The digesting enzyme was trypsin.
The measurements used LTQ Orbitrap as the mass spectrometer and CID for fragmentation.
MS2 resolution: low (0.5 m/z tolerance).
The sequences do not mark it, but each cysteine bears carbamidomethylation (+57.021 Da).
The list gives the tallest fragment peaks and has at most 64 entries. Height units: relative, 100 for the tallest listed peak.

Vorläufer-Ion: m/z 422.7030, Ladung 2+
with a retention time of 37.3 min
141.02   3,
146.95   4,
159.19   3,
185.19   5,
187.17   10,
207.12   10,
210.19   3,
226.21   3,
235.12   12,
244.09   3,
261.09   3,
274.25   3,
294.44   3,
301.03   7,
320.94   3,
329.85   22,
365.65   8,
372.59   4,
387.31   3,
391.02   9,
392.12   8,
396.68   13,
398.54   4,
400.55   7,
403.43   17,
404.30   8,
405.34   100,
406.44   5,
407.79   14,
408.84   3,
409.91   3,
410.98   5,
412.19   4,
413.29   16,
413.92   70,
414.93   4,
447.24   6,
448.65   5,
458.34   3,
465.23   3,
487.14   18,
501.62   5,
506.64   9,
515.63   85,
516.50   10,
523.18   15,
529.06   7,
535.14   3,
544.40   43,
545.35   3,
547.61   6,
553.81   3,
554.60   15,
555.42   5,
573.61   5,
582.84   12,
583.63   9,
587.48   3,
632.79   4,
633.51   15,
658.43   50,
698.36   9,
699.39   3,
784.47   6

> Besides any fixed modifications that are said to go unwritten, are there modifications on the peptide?
No, there is none to report.

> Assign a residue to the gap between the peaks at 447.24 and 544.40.
gap=97.16; residue=proline (P); residue mass=97.05

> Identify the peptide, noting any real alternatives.
ADNPWNK (very high)

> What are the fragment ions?
- 187.17: b2
- 261.09: y2
- 329.85: y5++
- 413.92: parent-H2O++
- 447.24: y3
- 544.40: y4
- 545.35: y4 iso1
- 658.43: y5
- 698.36: b6
- 699.39: b6 iso1

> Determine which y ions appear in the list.
y2, y3, y4 and y5.